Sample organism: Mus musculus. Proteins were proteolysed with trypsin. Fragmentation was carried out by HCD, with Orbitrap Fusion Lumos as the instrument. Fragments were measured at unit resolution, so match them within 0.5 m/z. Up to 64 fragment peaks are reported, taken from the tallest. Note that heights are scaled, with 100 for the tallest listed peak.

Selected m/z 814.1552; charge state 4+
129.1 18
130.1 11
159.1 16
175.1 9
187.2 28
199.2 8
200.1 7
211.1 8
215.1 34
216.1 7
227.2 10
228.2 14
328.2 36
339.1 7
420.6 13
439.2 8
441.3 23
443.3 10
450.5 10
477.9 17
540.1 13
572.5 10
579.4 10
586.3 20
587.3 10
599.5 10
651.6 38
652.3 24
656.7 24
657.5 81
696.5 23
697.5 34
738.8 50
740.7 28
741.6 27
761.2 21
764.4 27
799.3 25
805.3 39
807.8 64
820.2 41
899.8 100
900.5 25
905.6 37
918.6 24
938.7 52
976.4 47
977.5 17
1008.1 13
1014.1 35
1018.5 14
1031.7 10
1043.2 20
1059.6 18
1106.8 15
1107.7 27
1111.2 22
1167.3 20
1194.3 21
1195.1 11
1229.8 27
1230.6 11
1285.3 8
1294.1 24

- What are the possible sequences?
  TLLLVQQASSQSMTYSEKDEKENSLPNGR (99%)

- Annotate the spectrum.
  175.1 [y(1)], 443.3 [y(4)], 572.5 [y(10)^2], 1043.2 [y(18)^2], 1106.8 [y(19)^2], 738.8 [y(19)^3], 1194.3 [y(21)^2], 1229.8 [y(22)^2], 820.2 [y(22)^3], 905.6 [y(24)^3], 938.7 [y(25)^3], 976.4 [y(26)^3], 1014.1 [y(27)^3], 215.1 [b(2)], 328.2 [b(3)], 441.3 [b(4)], 540.1 [b(5)], 477.9 [b(9)^2], 187.2 [a(2)]

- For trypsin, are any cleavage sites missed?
  2: after K18 and K21.

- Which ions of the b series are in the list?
  b2, b3, b4, b5 and b9.